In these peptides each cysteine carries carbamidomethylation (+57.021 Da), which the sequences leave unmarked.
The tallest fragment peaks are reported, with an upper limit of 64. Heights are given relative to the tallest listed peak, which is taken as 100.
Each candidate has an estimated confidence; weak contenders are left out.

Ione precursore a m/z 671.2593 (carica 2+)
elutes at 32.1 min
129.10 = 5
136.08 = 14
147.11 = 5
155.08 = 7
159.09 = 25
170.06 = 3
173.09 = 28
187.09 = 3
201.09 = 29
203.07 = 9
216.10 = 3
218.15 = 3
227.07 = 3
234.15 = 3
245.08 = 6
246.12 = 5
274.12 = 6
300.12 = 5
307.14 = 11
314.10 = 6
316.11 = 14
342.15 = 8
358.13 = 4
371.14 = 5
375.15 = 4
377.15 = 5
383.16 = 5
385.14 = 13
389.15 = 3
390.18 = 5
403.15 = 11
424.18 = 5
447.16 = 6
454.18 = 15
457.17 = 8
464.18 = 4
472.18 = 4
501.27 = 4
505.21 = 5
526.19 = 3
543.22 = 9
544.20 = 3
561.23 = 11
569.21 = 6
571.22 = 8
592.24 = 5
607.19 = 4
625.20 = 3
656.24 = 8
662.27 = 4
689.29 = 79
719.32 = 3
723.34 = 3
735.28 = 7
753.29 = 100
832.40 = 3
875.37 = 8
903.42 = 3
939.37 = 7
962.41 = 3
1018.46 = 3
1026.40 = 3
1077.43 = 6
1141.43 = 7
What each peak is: 147.11 (y1), 307.14 (y2), 454.18 (y3), 569.21 (y4), 656.24 (y5), 753.29 (y6), 377.15 (y6++), 939.37 (y7), 1026.40 (y8), 1141.43 (y9), 571.22 (y9++), 201.09 (b2), 316.11 (b3), 403.15 (b4), 129.10 (y1-H2O), 390.18 (y3-CH4SO), 505.21 (y4-CH4SO), 592.24 (y5-CH4SO), 689.29 (y6-CH4SO), 735.28 (y6-H2O), 875.37 (y7-CH4SO), 962.41 (y8-CH4SO), 1077.43 (y9-CH4SO), 385.14 (b4-H2O), 173.09 (a2), 375.15 (a4), 203.07 (internal-DS), 227.07 (internal-ED-H2O), 245.08 (internal-ED), 246.12 (internal-SW-CO), 274.12 (internal-SW), 300.12 (internal-PSD), 371.14 (internal-DSW-H2O), 389.15 (internal-DSW), 447.16 (internal-PSDM(+15.99)), 607.19 (internal-PSDM(+15.99)C), 159.09 (imm(W))
Candidate: AEDSWPSDM(+15.99)CK
Assignment confidence: 99%
Precursor error: +2.0 ppm
Intensity explained: 79%
Bond coverage: 9 of 10
From protein: Pancreatic lipase-related protein 2 (PNLIPRP2, P54317)

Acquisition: Sampled organism(s): Homo sapiens. Conditions of this sample: clinical group: histologically normal; time: adult; material: pancreas; extract: basic reversed-phase peptide fractionation; method: basic reversed-phase fractionation, LTQ Orbitrap Elite; fraction: 13. Digestion was done with trypsin. Fragmented using HCD.